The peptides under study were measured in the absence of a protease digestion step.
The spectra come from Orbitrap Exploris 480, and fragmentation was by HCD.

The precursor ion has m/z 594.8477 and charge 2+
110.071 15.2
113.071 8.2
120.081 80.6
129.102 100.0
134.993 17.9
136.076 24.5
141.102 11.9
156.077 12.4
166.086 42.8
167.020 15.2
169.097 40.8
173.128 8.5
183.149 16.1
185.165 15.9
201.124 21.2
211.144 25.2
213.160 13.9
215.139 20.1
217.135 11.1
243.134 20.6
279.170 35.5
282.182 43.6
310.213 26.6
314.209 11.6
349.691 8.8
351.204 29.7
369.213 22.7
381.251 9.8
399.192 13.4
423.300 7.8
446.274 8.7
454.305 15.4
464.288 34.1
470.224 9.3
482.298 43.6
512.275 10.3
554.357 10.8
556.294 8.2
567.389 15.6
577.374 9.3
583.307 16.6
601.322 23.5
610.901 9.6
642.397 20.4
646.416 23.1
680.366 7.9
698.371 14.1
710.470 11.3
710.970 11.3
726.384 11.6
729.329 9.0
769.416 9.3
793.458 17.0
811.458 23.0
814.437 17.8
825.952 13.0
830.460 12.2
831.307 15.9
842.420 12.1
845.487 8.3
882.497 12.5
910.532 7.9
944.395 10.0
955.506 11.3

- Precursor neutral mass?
  A neutral mass of 1187.681 Da follows from (m/z − 1.00728) × 2.

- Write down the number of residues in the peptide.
  Its length is 11 residues.

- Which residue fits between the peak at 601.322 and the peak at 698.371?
  The observed gap, 97.049, agrees with the residue mass of proline (P), 97.053.

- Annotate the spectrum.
  y1 +F: 166.09
y2 +I: 279.17
b2 +LE: 243.13
b6: 601.32
b7 +P: 698.37
b8 +I: 811.46
b9 +V: 910.53
b4-18: 399.19
b5-18: 512.28
b6-18: 583.31
b7-18: 680.37
a2: 215.14
internal IAP: 282.18
internal PIV: 310.21
internal SIAP: 369.21
internal APIV: 381.25
internal PIVI: 423.30
Imm-F: 120.08

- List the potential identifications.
  1) LESSIAPIVIF [very strong]

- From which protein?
  RuvB-like 1 (RUVBL1, Q9Y265, Homo sapiens), residues 319 to 329.